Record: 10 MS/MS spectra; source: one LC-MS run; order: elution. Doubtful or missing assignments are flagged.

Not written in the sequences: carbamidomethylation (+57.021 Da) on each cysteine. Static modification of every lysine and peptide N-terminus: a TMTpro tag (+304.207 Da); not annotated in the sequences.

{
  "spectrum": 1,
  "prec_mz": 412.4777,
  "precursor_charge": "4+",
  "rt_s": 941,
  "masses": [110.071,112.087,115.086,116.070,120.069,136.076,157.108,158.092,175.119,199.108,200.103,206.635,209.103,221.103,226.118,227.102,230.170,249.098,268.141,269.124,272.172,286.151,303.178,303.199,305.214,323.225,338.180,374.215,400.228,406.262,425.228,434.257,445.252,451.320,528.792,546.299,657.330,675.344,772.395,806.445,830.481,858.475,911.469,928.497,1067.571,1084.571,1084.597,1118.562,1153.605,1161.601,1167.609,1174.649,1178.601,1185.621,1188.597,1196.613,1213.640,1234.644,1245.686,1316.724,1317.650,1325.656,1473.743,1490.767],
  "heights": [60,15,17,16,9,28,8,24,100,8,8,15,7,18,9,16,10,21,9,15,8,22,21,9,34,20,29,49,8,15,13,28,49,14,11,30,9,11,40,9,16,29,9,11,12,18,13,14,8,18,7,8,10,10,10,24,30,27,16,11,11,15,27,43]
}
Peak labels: 175.119: y(1) | 303.178: y(2) | 374.215: y(3) | 445.252: y(4) | 546.299: y(5) | 675.344: y(6) | 772.395: y(7) | 928.497: y(8) | 1084.597: y(9) | 1213.640: y(10) | 434.257: b(1) | 425.228: b(8)+++ | 157.108: y(1)-H2O | 158.092: y(1)-NH3 | 286.151: y(2)-NH3 | 657.330: y(6)-H2O | 911.469: y(8)-NH3 | 1067.571: y(9)-NH3 | 1196.613: y(10)-NH3 | 858.475: b(4)-NH3 | 1084.571: b(6)-NH3 | 1185.621: b(7)-NH3 | 406.262: a(1) | 199.108: int PE-CO | 200.103: int AQ | 227.102: int PE | 112.087: R-NH3 immonium | 305.214: cleaved tag
Peptide: EERRPETAAQR
How sure: 99%
Calculated mass: 1645.8821 Da

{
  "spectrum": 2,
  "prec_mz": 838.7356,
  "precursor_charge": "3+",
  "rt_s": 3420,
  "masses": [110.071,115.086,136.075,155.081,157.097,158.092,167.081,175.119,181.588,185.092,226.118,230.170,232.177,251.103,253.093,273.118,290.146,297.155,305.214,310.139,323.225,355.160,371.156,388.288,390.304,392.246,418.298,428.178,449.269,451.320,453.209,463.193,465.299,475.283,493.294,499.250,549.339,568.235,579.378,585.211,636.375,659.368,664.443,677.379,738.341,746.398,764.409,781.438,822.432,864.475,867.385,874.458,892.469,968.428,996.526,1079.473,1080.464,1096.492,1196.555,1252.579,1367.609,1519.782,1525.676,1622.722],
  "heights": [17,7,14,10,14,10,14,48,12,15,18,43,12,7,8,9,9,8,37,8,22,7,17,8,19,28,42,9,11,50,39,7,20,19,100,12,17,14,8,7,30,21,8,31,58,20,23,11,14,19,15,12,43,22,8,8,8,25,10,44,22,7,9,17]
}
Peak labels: 175.119: y(1) | 290.146: y(2) | 453.209: y(3) | 568.235: y(4) | 738.341: y(6) | 867.385: y(7) | 968.428: y(8) | 1096.492: y(9) | 1252.579: y(11) | 1367.609: y(12) | 1525.676: y(14) | 1622.722: y(15) | 392.246: b(1) | 493.294: b(2) | 677.379: b(4) | 764.409: b(5) | 892.469: b(6) | 158.092: y(1)-NH3 | 273.118: y(2)-NH3 | 475.283: b(2)-H2O | 659.368: b(4)-H2O | 746.398: b(5)-H2O | 874.458: b(6)-H2O | 465.299: a(2) | 864.475: a(6) | 157.097: int GV | 167.081: int PS-H2O | 185.092: int PS | 226.118: int QP | 371.156: int PSAN[Deamidated] | 428.178: int PSAN[Deamidated]G | 136.075: Y immonium | 305.214: cleaved tag
Peptide: STPSSQPSAN[Deamidated]GVQTEGLDYDR
How sure: 99%
Calculated mass: 2513.1842 Da

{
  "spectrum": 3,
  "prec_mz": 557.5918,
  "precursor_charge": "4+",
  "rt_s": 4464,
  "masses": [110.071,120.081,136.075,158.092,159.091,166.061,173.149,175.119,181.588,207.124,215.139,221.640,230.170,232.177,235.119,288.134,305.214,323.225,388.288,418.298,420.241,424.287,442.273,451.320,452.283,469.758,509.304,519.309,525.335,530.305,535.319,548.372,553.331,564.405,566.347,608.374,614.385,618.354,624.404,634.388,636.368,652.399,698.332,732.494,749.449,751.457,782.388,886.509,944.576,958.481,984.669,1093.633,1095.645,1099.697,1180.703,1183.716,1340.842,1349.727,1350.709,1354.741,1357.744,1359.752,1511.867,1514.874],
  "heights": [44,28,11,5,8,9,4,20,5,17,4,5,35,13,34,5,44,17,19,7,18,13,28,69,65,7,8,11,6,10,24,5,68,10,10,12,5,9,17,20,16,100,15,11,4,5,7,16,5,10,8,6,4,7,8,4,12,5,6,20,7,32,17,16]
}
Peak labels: 451.320: y(1) | 984.669: y(3) | 1099.697: y(4) | 614.385: y(5)++ | 1340.842: y(6) | 452.283: b(1) | 553.331: b(2) | 652.399: b(3) | 749.449: b(4) | 886.509: b(5) | 535.319: b(2)-H2O | 634.388: b(3)-H2O | 424.287: a(1) | 525.335: a(2) | 624.404: a(3) | 207.124: int PH-CO | 235.119: int PH | 110.071: H immonium | 120.081: F immonium | 305.214: cleaved tag
Peptide: FTVPHLQDTKK isolated at M+1
How sure: 99%
Calculated mass: 2225.3354 Da

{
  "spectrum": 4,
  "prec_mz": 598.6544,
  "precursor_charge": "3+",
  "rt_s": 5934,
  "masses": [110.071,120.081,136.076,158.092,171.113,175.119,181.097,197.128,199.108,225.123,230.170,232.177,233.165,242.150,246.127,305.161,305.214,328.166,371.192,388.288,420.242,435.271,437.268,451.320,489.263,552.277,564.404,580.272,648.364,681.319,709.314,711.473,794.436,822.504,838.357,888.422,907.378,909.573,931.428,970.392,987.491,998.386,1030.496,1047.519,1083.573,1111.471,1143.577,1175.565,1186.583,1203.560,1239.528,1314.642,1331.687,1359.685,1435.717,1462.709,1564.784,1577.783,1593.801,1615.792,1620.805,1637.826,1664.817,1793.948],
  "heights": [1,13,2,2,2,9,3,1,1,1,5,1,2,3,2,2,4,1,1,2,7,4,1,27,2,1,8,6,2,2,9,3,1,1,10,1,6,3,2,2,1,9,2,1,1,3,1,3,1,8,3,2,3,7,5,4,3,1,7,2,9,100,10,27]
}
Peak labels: 175.119: y(1) | 435.271: y(3) | 1047.519: y(8) | 648.364: b(4) | 1359.685: b(10) | 158.092: y(1)-NH3 | 305.161: y(2)-NH3 | 931.428: y(7)-NH3 | 1030.496: y(8)-NH3 | 1186.583: y(10)-NH3 | 1314.642: y(11)-NH3 | 1331.687: a(10) | 1793.948: precursor | 120.081: F immonium | 305.214: cleaved tag
Peptide: GTQGVVTNFEIFR + a sodium ion in place of a proton (+21.982 Da) (site open)
How sure: 40%
Next best: something unlisted [60%]

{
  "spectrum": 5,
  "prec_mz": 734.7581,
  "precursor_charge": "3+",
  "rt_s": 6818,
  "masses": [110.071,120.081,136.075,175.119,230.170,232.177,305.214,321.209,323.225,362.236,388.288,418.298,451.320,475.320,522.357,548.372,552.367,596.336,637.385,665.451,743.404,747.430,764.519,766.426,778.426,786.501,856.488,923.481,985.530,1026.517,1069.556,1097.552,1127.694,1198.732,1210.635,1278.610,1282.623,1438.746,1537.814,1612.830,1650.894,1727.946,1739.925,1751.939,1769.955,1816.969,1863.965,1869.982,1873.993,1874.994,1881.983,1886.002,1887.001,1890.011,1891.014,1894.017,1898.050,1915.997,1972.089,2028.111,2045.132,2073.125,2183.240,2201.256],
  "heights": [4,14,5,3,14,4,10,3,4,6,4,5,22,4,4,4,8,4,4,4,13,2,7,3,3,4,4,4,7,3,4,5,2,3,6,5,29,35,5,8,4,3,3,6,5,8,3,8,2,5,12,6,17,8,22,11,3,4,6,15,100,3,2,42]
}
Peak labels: 451.320: y(1) | 552.367: y(2) | 665.451: y(3) | 764.519: y(4) | 1127.694: y(7) | 1198.732: y(8) | 1727.946: y(13) | 362.236: b(1) | 475.320: b(2) | 747.430: b(5) | 1438.746: b(11) | 1537.814: b(12) | 1650.894: b(13) | 1751.939: b(14) | 305.214: cleaved tag
Peptide: GIGTNEQAIIDVLTK + a sodium ion in place of a proton (+21.982 Da) (site open)
How sure: 90%

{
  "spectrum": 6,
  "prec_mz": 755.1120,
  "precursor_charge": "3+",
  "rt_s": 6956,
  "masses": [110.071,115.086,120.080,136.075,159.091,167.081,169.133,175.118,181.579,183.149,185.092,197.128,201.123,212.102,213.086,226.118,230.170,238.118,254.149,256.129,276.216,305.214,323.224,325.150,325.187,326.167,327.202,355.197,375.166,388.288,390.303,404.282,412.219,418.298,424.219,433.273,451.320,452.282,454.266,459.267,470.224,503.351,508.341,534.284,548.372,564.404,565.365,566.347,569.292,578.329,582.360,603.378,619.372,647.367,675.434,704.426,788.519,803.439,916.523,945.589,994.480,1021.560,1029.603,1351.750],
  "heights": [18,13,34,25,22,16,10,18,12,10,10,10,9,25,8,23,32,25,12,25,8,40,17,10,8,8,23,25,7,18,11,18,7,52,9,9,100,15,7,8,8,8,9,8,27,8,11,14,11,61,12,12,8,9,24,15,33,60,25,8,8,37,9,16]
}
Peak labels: 451.320: y(1) | 566.347: y(2) | 1021.560: y(6) | 418.298: b(1) | 578.329: b(2) | 803.439: b(4) | 916.523: b(5) | 1029.603: b(6) | 390.303: a(1) | 120.080: F immonium | 305.214: cleaved tag
Peptide: LCPQLIIVPPNFDK isolated at M+1
How sure: 99%
Calculated mass: 2261.3103 Da

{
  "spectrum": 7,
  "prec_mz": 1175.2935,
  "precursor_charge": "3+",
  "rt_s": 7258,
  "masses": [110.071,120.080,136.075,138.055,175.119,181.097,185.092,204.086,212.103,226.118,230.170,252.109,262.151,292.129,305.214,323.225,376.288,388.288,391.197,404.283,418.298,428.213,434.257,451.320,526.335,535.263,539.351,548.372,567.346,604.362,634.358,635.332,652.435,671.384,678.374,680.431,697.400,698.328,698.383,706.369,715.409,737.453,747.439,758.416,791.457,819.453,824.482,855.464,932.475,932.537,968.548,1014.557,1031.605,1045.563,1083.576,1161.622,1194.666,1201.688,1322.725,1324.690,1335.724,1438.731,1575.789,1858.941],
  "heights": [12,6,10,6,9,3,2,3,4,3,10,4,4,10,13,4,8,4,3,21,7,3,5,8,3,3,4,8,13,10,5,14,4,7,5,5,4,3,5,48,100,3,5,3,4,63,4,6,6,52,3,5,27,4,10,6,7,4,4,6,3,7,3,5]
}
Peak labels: 175.119: y(1) | 715.409: y(7) | 1014.557: y(10) | 1161.622: y(11) | 1324.690: y(12) | 1438.731: y(13) | 1575.789: y(14) | 1858.941: y(17) | 434.257: b(1) | 635.332: b(3) | 706.369: b(4) | 819.453: b(5) | 932.537: b(6) | 1031.605: b(7) | 1194.666: b(8) | 1322.725: b(9) | 697.400: y(7)-H2O | 698.383: y(7)-NH3 | 678.374: a(4) | 791.457: a(5) | 185.092: int PS | 252.109: int HN | 292.129: int YQ | 391.197: int VYQ | 428.213: int PTTGA | 535.263: int PSVHN | 698.328: int PSVHNY | 110.071: H immonium | 120.080: F immonium | 136.075: Y immonium | 305.214: cleaved tag
Peptide: ESNALLVYQIVEPSVHNYFAIDPTTGAIR isolated at M+2
How sure: 99%
Calculated mass: 3520.8527 Da

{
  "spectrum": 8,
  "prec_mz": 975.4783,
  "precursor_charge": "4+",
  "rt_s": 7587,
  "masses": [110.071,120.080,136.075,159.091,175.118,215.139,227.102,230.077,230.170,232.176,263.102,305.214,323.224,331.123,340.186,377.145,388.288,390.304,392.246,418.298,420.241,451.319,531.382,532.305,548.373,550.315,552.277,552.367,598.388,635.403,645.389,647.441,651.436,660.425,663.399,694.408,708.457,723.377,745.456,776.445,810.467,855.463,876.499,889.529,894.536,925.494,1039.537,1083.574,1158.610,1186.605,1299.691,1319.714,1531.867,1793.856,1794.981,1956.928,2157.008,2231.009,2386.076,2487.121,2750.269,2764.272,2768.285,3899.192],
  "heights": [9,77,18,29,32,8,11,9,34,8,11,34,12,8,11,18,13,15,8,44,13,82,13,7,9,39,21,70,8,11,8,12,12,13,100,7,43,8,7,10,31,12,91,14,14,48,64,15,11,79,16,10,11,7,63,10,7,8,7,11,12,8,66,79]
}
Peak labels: 451.319: y(1) | 552.367: y(2) | 651.436: y(3) | 708.457: y(4) | 894.536: y(5) | 1793.856: y(13) | 1956.928: y(14) | 2157.008: y(16) | 2386.076: y(18) | 2487.121: y(19) | 392.246: b(1) | 550.315: b(3) | 663.399: b(4) | 810.467: b(5) | 925.494: b(6) | 1039.537: b(7) | 1186.605: b(8) | 1299.691: b(9) | 532.305: b(3)-H2O | 645.389: b(4)-H2O | 635.403: a(4) | 1158.610: a(8) | 215.139: int TI | 230.077: int DN | 263.102: int FD | 331.123: int TND | 377.145: int FDN | 120.080: F immonium | 136.075: Y immonium | 159.091: W immonium | 305.214: cleaved tag
Peptide: SGTIFDNFLITNDEAYAEEFGNETWGVTK and a sodium ion in place of a proton (+21.982 Da), position not fixed by the fragments
How sure: 90%

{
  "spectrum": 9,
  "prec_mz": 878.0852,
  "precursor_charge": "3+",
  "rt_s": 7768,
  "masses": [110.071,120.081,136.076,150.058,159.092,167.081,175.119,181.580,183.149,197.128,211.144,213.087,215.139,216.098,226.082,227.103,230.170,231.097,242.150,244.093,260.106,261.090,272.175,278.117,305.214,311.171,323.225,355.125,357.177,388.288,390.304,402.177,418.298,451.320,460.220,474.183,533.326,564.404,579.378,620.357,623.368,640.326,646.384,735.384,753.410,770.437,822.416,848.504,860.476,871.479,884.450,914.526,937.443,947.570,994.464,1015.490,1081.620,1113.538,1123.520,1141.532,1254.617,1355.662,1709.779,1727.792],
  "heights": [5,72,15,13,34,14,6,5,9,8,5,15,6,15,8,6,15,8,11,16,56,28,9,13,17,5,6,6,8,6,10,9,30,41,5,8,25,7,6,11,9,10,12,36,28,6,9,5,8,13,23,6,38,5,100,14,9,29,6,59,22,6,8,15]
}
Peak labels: 150.058: y(1) | 278.117: y(2) | 418.298: b(1) | 533.326: b(2) | 620.357: b(3) | 735.384: b(4) | 822.416: b(5) | 937.443: b(6) | 994.464: b(7) | 1141.532: b(8) | 1254.617: b(9) | 1355.662: b(10) | 1727.792: b(13) | 260.106: y(2)-H2O | 261.090: y(2)-NH3 | 1123.520: b(8)-H2O | 1709.779: b(13)-H2O | 390.304: a(1) | 1113.538: a(8) | 197.128: int LT-H2O | 213.087: int TE-H2O | 215.139: int LT | 216.098: int SQ | 226.082: int EN-H2O | 231.097: int TE | 242.150: int IQ | 244.093: int EN | 357.177: int NEL | 402.177: int SQW | 474.183: int TENE | 120.081: F immonium | 159.092: W immonium | 305.214: cleaved tag
Peptide: IDSDSDGFLTENELSQWIQM
How sure: 99%
Calculated mass: 2631.2335 Da

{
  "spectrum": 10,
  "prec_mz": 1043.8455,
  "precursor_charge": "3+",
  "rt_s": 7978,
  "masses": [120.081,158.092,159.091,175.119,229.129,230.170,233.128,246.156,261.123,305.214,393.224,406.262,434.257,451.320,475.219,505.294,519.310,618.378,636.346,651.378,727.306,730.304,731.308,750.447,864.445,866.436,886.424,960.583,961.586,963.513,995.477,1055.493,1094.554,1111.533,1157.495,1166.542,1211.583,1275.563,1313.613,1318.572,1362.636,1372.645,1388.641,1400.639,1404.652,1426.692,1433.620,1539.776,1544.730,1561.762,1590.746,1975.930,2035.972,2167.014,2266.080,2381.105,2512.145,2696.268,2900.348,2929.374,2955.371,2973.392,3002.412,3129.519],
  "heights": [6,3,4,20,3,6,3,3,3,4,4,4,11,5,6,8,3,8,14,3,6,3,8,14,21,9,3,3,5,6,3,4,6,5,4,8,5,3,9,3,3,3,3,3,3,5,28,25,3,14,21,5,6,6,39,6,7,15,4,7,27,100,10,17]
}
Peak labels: 175.119: y(1) | 246.156: y(2) | 393.224: y(3) | 636.346: y(6) | 866.436: y(8) | 995.477: y(9) | 1166.542: y(11) | 1313.613: y(12) | 1426.692: y(13) | 1539.776: y(14) | 2035.972: y(18) | 2167.014: y(19) | 2266.080: y(20) | 2381.105: y(21) | 2512.145: y(22) | 2696.268: y(24) | 434.257: b(1) | 505.294: b(2) | 618.378: b(3) | 864.445: b(5) | 963.513: b(6) | 1094.554: b(7) | 1590.746: b(11) | 158.092: y(1)-NH3 | 229.129: y(2)-NH3 | 406.262: a(1) | 3129.519: precursor | 233.128: int PY-CO | 261.123: int PY | 120.081: F immonium | 305.214: cleaved tag
Peptide: EALMDVMPYVDILFGNETEAATFAR with a sodium ion in place of a proton (+21.982 Da); the site is not settled
How sure: 90%

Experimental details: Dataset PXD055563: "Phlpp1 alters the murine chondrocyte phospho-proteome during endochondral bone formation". The sample under study is from Mus musculus. Sample details: material: chondrocytes; extract: total protein (unenriched); fraction: 08. The protease used was trypsin. Instrument = Orbitrap Fusion Lumos.